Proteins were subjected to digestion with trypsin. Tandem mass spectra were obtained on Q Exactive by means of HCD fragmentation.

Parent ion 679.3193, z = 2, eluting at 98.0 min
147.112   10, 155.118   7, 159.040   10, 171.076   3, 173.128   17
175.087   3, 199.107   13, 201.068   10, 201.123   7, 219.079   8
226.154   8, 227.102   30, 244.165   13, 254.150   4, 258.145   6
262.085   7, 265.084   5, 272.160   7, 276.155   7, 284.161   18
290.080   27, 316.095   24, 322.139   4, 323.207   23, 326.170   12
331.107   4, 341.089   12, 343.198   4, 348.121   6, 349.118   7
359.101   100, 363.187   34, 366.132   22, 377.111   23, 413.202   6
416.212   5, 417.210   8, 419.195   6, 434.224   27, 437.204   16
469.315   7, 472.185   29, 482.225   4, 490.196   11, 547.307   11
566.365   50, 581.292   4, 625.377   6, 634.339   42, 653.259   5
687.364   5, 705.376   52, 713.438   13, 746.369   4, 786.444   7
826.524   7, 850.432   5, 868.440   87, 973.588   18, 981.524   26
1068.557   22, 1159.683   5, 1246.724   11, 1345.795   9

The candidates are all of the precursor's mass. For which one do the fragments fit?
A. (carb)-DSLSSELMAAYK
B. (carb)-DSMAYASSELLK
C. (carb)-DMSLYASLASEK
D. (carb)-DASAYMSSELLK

C: (carb)-DMSLYASLASEK.

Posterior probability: 90%
Labelled peaks: y1 = 147.11 | b1 = 159.04 | int. SL-CO = 173.13 | int. MS-H2O = 201.07 | int. SL = 201.12 | int. MS = 219.08 | int. ASL-H2O = 254.15 | y2-H2O = 258.15 | a2 = 262.09 | int. ASL = 272.16 | y2 = 276.16 | b2 = 290.08 | int. YAS = 322.14 | int. ASLA = 343.20 | a3 = 349.12 | b3-H2O = 359.10 | y3 = 363.19 | b3 = 377.11 | y4-H2O = 416.21 | y4 = 434.22 | b4-H2O = 472.19 | b4 = 490.20 | y5 = 547.31 | y6 = 634.34 | b5 = 653.26 | y7-H2O = 687.36 | y7 = 705.38 | y8-H2O = 850.43 | y8 = 868.44 | y9 = 981.52 | y10 = 1068.56